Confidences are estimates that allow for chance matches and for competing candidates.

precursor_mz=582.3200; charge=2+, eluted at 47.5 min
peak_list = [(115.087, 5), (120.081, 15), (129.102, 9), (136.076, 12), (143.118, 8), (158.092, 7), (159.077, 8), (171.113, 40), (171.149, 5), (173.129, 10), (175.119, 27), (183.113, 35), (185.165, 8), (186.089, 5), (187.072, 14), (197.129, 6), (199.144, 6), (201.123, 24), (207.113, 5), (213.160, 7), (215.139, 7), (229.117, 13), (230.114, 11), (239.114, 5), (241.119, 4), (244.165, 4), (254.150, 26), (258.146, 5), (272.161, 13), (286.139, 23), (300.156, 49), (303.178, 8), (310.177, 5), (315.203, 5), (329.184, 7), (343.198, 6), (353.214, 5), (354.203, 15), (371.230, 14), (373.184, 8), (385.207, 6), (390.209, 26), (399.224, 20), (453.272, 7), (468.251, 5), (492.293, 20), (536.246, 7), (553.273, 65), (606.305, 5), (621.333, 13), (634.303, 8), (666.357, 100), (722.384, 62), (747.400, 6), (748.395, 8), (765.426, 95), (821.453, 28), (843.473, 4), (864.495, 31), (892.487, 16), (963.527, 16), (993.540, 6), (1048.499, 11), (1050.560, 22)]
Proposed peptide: LGEVVLYSGAR - fairly confident
Mods: none
Formula: C52H86N14O16
Precursor mass error: -7.9 ppm
Matched intensity: 63%
Bond coverage: 9 of 10
Protein match: Valine--tRNA ligase (VARS1, P26640)
Position in protein: 204-214
Fragment assignments: 666.357 [y6], 765.426 [y7], 553.273 [y5], 300.156 [b3], 171.113 [b2], 864.495 [y8], 175.119 [y1], 390.209 [y4], 201.123 [int. EV-CO], 286.139 [int. GEV], 1050.560 [y10], 399.224 [b4], 187.072 [int. GE], 371.230 [a4], 229.117 [int. EV], 272.161 [a3], 136.076 [imm Y], 303.178 [y3], 373.184 [y4-NH3], 159.077 [int. GE-CO], 748.395 [y7-NH3], 185.165 [int. VL-CO], 143.118 [a2], 158.092 [y1-NH3], 536.246 [y5-NH3], 213.160 [int. VL], 385.207 [int. GEVV], 199.144 [int. VV], 993.540 [y9], 171.149 [int. VV-CO]

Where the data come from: Species: Homo sapiens. How were the ions fragmented? By HCD.